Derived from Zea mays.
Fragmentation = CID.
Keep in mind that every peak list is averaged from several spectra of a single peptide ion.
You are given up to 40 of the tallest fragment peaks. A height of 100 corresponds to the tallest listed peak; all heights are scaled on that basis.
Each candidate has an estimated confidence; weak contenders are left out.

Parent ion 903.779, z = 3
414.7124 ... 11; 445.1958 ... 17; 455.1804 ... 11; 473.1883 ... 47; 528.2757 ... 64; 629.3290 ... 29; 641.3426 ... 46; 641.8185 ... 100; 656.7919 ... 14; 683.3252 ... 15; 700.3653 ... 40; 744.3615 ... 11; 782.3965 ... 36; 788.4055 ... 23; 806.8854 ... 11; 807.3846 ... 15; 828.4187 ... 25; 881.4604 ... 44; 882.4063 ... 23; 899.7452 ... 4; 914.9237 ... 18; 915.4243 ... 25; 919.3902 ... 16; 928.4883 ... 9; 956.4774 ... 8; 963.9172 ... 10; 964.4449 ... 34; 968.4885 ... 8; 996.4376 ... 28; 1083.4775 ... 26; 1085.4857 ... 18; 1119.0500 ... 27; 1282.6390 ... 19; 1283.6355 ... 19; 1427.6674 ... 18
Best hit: N(deam)GGSGVPLVVSESGWPSGGGVQATPANAR 90%
Mods: deamidation on N1
Chemical formula: C115H181N35O41
Theoretical neutral mass: 2708.3154 Da
Matched intensity: 73%
Bond coverage: 11 of 28
Marked peaks:
| m/z | ion |
|---|---|
| 414.7124 | y8²⁺ |
| 445.1958 | a6 |
| 455.1804 | b6-H2O |
| 473.1883 | b6 |
| 528.2757 | y5 |
| 629.3290 | y6 |
| 641.8185 | y14²⁺ |
| 683.3252 | b8 |
| 700.3653 | y7 |
| 782.3965 | b9 |
| 806.8854 | y17²⁺ |
| 807.3846 | y17²⁺+i |
| 828.4187 | y8 |
| 881.4604 | b10 |
| 914.9237 | y19²⁺ |
| 915.4243 | y19²⁺+i |
| 964.4449 | y20²⁺ |
| 968.4885 | b11 |
| 1119.0500 | y23²⁺ |
| 1282.6390 | y14 |
| 1283.6355 | y14+i |
| 1427.6674 | b15 |